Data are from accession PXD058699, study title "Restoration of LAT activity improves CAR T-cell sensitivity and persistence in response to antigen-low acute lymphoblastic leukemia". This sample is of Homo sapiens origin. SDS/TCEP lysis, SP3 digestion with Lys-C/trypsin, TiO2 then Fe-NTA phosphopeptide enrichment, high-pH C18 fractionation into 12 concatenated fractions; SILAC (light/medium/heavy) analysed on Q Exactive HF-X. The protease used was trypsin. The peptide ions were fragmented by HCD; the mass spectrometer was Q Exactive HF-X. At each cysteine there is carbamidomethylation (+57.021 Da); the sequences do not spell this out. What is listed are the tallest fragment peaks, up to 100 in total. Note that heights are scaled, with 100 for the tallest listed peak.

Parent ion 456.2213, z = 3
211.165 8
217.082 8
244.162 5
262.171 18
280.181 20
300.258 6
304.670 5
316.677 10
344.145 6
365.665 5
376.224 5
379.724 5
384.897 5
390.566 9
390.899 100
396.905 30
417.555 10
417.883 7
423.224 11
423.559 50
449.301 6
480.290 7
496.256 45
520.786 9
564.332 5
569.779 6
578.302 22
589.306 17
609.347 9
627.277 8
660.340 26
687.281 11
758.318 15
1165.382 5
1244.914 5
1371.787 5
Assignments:
280.181 → y2 +EK(+4)
496.256 → y4 +SE
569.779 → y9++
687.281 → b5
344.145 → b5++
758.318 → b6 +A
262.171 → y2-H2O
520.786 → y9-H3PO4++
578.302 → y10-H3PO4++
589.306 → b5-H3PO4
660.340 → b6-H3PO4
423.559 → p-H3PO4+++
217.082 → internal SE
Sequences that fit:
1) IDR(+6)T(ph)DAISEEK(+4) [99%]
PTMs: a heavy SILAC label on R3, phosphorylation on T4 and a SILAC label on K11
Theoretical neutral mass: 1365.6422 Da
Backbone bonds with an ion: 5 of 10
Source protein: Small COPII coat GTPase SAR1A (SAR1A, Q9NR31)
Residues: 136-146
Species: Homo sapiens
Residues whose order the peaks leave open: I1-D2, R3-D5, S8-E9, E10-K11